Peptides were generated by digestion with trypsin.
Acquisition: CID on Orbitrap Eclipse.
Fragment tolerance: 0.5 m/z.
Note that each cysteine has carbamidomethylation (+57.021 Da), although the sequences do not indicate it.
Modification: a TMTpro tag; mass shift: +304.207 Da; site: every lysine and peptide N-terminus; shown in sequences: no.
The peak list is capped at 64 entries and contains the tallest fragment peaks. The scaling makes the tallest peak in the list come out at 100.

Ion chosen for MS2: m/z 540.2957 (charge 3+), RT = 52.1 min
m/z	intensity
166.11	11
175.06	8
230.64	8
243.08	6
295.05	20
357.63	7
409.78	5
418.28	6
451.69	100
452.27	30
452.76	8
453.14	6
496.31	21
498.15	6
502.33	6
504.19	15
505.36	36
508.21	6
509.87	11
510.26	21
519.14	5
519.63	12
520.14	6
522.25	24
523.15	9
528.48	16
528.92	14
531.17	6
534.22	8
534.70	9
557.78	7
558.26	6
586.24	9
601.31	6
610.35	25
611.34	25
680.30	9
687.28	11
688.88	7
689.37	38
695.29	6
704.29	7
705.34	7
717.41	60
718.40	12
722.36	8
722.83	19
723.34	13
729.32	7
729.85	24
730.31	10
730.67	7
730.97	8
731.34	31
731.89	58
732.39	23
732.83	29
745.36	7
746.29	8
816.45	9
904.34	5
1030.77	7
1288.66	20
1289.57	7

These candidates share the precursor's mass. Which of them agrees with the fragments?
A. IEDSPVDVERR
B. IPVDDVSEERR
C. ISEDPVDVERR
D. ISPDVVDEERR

Candidate D: ISPDVVDEERR.

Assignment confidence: 99%
Ion assignments: 175.06 is y1, 166.11 is y2^2+, 230.64 is y3^2+, 704.29 is y5, 451.69 is y7^2+, 557.78 is y9^2+, 601.31 is y10^2+, 418.28 is b1, 505.36 is b2, 717.41 is b4, 816.45 is b5, 1288.66 is b9, 722.83 is b10^2+, 687.28 is y5-NH3, 689.37 is a4, 534.70 is prec-H2O^3+, 718.40 is b4 13C, 1289.57 is b9 13C